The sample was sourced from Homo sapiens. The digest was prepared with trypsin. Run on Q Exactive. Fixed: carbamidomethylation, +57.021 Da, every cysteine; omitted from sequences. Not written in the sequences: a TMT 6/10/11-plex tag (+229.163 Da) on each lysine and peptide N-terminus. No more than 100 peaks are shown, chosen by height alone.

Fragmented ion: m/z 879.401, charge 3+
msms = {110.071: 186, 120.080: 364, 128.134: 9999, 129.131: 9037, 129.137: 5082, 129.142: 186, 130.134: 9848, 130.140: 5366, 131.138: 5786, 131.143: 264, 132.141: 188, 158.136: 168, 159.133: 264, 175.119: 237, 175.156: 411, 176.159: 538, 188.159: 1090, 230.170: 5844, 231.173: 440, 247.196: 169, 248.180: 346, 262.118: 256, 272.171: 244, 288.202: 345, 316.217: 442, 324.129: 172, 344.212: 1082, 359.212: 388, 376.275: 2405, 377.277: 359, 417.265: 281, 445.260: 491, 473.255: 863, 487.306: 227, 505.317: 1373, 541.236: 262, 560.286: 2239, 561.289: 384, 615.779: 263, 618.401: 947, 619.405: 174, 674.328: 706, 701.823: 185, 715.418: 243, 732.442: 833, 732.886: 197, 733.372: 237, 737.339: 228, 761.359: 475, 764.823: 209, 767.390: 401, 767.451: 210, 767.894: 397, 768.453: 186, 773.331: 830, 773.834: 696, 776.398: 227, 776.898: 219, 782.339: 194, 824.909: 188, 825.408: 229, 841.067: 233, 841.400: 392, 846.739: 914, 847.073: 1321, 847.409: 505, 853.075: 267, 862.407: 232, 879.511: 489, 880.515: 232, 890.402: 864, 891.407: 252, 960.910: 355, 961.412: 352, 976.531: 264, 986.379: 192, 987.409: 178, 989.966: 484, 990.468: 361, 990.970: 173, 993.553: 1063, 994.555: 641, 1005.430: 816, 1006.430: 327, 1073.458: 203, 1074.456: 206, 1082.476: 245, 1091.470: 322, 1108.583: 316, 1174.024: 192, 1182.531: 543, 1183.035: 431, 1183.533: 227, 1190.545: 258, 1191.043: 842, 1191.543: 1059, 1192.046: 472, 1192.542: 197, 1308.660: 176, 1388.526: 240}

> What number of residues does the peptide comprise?
Peptide length = 18 residues.

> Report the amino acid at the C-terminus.
That is lysine (K).

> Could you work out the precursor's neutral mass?
Computed: 2635.181 Da. Method: (m/z − 1.00728) × 3.

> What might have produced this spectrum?
NTDNSEDS[Phospho]RAEDNFNLEK
Estimated confidence: high

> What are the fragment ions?
m/z 376.275: y1
m/z 505.317: y2
m/z 618.401: y3
m/z 732.442: y4
m/z 993.553: y6
m/z 1108.583: y7
m/z 1308.660: y9
m/z 732.886: y10(2+)
m/z 344.212: b1
m/z 445.260: b2
m/z 560.286: b3
m/z 674.328: b4
m/z 761.359: b5
m/z 890.402: b6
m/z 1005.430: b7
m/z 487.306: y2-18
m/z 715.418: y4-17
m/z 976.531: y6-17
m/z 767.390: y11-98(2+)
m/z 824.909: y12-98(2+)
m/z 989.966: y15-98(2+)
m/z 1074.456: b8-98
m/z 615.779: b9-98(2+)
m/z 773.331: b12-98(2+)
m/z 960.910: b15-98(2+)
m/z 316.217: a1
m/z 417.265: a2
m/z 862.407: a6
m/z 846.739: precursor-98(3+)
m/z 262.118: internal NF
m/z 120.080: immonium F
m/z 230.170: intact tag
m/z 128.134: tag reporter
m/z 129.131: tag reporter
m/z 129.137: tag reporter
m/z 129.142: tag reporter
m/z 130.134: tag reporter
m/z 130.140: tag reporter
m/z 131.138: tag reporter
m/z 131.143: tag reporter
m/z 132.141: tag reporter iso1
m/z 231.173: intact tag iso1
m/z 377.277: y1 iso1
m/z 561.289: b3 iso1
m/z 619.405: y3 iso1
m/z 767.894: y11-98(2+) iso1
m/z 773.834: b12-98(2+) iso1
m/z 825.408: y12-98(2+) iso1
m/z 847.073: precursor-98(3+) iso1
m/z 847.409: precursor-98(3+) iso2
m/z 891.407: b6 iso1
m/z 961.412: b15-98(2+) iso1
m/z 990.468: y15-98(2+) iso1
m/z 990.970: y15-98(2+) iso2
m/z 994.555: y6 iso1
m/z 1006.430: b7 iso1